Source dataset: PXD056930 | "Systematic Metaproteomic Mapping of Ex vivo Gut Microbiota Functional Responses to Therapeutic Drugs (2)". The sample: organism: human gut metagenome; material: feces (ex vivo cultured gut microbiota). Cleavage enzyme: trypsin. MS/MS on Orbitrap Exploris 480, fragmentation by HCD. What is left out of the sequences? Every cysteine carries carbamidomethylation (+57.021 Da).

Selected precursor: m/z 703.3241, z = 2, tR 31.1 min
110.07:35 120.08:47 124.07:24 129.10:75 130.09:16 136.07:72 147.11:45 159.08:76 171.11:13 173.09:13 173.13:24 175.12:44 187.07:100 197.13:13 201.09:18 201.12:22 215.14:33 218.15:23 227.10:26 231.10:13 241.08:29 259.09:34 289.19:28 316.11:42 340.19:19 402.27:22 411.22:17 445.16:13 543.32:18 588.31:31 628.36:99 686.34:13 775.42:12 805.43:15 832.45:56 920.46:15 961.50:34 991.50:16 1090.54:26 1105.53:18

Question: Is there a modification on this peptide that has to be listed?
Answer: Nope.

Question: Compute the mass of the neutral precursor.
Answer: Applying (m/z − 1.00728) × 2 yields 1404.634 Da.

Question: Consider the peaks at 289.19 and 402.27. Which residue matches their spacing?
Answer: Spacing 113.08 -> leucine or isoleucine (L/I), residue mass 113.08.

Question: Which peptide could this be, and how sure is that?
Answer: DAEEEGFPELAAK 99%

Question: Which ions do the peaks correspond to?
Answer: 120.08 is Imm-F; 129.10 is y1-H2O; 130.09 is y1-NH3; 147.11 is y1; 159.08 is a2; 173.09 is int(AE-CO); 187.07 is b2; 201.09 is int(AE); 201.12 is y2-NH3; 218.15 is y2; 227.10 is int(PE); 231.10 is int(EE-CO); 241.08 is int(EE-H2O); 259.09 is int(EE); 289.19 is y3; 316.11 is b3; 340.19 is int(PEL); 402.27 is y4; 411.22 is int(PELA); 445.16 is b4; 628.36 is y6; 775.42 is y7; 832.45 is y8; 961.50 is y9; 1090.54 is y10

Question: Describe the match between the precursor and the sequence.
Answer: The expected m/z is 703.3277, making the error -5.1 ppm.

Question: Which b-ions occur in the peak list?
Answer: b2, b3 and b4.